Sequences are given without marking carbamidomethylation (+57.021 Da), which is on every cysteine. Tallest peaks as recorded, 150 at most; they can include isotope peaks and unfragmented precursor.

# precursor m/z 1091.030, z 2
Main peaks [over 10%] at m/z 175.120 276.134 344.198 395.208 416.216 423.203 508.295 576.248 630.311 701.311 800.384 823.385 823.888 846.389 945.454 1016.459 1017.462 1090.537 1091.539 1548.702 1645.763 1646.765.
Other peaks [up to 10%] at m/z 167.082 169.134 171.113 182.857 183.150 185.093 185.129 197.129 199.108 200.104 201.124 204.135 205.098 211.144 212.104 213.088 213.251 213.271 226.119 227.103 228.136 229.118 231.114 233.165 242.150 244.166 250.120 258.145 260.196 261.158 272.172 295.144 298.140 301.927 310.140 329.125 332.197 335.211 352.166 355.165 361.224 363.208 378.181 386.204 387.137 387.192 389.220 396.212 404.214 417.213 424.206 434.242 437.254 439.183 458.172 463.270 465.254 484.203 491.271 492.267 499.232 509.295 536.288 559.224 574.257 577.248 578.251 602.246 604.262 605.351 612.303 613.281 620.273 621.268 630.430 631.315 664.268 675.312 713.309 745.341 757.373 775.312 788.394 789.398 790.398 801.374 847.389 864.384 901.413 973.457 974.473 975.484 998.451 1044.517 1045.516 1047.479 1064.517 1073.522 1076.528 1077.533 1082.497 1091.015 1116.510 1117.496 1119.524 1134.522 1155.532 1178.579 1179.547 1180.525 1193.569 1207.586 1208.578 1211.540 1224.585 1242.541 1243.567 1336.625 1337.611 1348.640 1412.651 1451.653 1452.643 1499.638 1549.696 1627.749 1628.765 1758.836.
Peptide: AGFFLPPDEYVVTDPEQEK - probable
Modified residues: none; Elemental formula: C101H145N21O33; Intensity explained: 55%; Backbone bonds with an ion: 13 of 18; Source protein: Mediator of DNA damage checkpoint protein 1 (MDC1, Q14676); Residues: 1959-1977; Stretches of unproven order: A1-F3, P15-E16, Q17-K19
Annotated peaks: 823.385 y(14)^2, 1645.763 y(14), 630.311 y(5), 823.888 y(14)^2 iso1, 1646.765 y(14) iso1, 276.134 b(3), 395.208 a(4), 423.203 b(4), 508.295 a(5), 701.311 internal PPDEYV, 945.454 y(8), 846.389 y(7), 1548.702 y(13), 1207.586 y(10), 631.315 y(5) iso1, 352.166 internal GFF, 1336.625 y(11), 1451.653 y(12), 1044.517 y(9), 745.341 y(6), 1549.696 y(13) iso1, 536.288 b(5), 439.183 internal PPDE, 602.246 internal PPDEY, 258.145 y(2)-H2O, 227.103 internal PE, 310.140 internal PPD, 404.214 y(3), 465.254 internal GFFL, 1627.749 y(14)-H2O, 233.165 internal FL-CO, 261.158 internal FL, 396.212 a(4) iso1, 484.203 internal PEQE, 185.093 internal PD-CO, 295.144 internal FF, 1628.765 y(14)-H2O iso1, 211.144 internal LP, 974.473 b(9), 612.303 y(5)-H2O, 201.124 internal VT, 1758.836 y(15), 1045.516 y(9) iso1, 509.295 a(5) iso1, 847.389 y(7) iso1, 613.281 y(5)-NH3, 213.088 internal PD, 205.098 internal GF, 975.484 b(9) iso1, 199.108 internal PE-CO, 386.204 y(3)-H2O, 1119.524 b(10)-H2O, 424.206 b(4) iso1, 604.262 internal PDEYV, 183.150 internal LP-CO, 387.192 y(3)-NH3

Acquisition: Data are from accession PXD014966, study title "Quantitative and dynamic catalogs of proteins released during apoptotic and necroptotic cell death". Material from Homo sapiens was analysed. Sample conditions: time: 7 h; method: label-free. The protease here was trypsin. Precursor fragmentation: HCD.